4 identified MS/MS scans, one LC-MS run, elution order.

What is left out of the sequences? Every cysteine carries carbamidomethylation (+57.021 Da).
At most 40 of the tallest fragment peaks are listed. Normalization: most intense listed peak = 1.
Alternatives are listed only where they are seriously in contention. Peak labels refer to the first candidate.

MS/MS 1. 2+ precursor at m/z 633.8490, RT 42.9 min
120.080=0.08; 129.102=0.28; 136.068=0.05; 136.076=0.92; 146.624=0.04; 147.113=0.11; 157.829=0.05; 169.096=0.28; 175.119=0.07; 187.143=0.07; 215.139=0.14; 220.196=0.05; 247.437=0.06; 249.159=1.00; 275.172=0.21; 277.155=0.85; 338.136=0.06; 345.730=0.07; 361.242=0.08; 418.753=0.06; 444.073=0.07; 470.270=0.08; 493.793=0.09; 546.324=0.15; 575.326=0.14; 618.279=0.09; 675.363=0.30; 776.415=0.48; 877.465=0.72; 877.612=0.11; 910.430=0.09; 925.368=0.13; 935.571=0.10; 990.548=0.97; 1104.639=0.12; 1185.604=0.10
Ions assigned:
129.102	y1-H2O
136.076	imm. Y
147.113	y1
187.143	internal LT-CO
215.139	internal LT
249.159	a2
275.172	y2
277.155	b2
546.324	y5
675.363	y6
776.415	y7
877.465	y8
990.548	y9
Candidate peptides:
1. YLLTTETGLQK (0.99)
Species: Homo sapiens

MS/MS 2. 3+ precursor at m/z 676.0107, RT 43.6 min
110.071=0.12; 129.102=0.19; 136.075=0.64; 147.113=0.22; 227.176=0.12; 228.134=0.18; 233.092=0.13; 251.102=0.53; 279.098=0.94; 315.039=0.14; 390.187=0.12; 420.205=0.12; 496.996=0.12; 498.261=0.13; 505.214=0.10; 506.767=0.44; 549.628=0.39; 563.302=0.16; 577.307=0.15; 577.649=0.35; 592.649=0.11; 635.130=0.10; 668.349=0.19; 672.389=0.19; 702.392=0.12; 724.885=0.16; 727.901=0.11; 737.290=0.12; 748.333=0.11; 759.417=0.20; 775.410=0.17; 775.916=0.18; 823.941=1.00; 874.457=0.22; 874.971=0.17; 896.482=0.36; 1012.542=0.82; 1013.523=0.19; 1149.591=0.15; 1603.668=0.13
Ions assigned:
110.071	imm. H
129.102	y1-H2O
136.075	imm. Y
147.113	y1
251.102	a2
279.098	b2
420.205	y4
498.261	y10-NH3^2+
506.767	y10^2+
549.628	y16^3+
668.349	y13^2+
724.885	y14^2+
775.410	y15^2+
775.916	y15^2+ iso1
823.941	y16^2+
874.457	y17^2+
1012.542	y10
1149.591	y11
Candidate peptides:
1. YDTPTLSVHPGPEVISGEK (0.99)
Species: Homo sapiens

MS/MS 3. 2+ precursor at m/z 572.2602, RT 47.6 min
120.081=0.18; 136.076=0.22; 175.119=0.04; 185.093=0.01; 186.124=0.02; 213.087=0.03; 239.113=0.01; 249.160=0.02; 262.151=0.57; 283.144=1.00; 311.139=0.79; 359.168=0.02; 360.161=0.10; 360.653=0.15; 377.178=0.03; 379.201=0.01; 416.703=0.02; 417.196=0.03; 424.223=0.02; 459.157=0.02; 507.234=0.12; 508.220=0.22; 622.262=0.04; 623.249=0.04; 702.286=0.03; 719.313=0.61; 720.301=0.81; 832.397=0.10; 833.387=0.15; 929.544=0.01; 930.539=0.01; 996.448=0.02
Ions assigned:
120.081	imm. F
136.076	imm. Y
175.119	y1
185.093	internal PD-CO
213.087	internal PD
262.151	y2
283.144	a2
311.139	b2
359.168	y3-H2O
360.653	y6^2+
377.178	y3
417.196	y7^2+
424.223	b3
459.157	internal PDMN[Deamidated]
508.220	y4
623.249	y5
702.286	y6-H2O
720.301	y6
833.387	y7
996.448	y8
Candidate peptides:
1. FYIPDMN[Deamidated]SR (0.99)
Species: Homo sapiens

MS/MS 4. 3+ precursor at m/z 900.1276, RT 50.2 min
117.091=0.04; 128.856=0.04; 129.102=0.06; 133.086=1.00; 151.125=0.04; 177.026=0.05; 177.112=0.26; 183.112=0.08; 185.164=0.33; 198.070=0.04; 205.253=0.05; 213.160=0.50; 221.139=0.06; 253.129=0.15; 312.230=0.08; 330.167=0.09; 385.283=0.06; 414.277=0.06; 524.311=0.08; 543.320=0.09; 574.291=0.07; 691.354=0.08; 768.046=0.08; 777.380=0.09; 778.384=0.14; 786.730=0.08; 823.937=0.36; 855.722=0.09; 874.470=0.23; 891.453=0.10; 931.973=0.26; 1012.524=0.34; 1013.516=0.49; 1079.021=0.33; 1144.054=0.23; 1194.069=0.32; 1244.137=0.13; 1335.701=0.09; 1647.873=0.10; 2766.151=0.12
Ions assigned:
129.102	y1-H2O
185.164	a2
213.160	b2
312.230	b3
330.167	internal VTE
524.311	b5-H2O
823.937	y16^2+
874.470	y17^2+
931.973	y18^2+
1012.524	y10
1013.516	y19^2+
1079.021	y20^2+
1194.069	y22^2+
1335.701	y13
Candidate peptides:
1. LVVTEMYDTPTLSVHPGPEVISGEK (0.90)
Species: Homo sapiens

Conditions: The analysed material came from Homo sapiens. Fragmentation | HCD.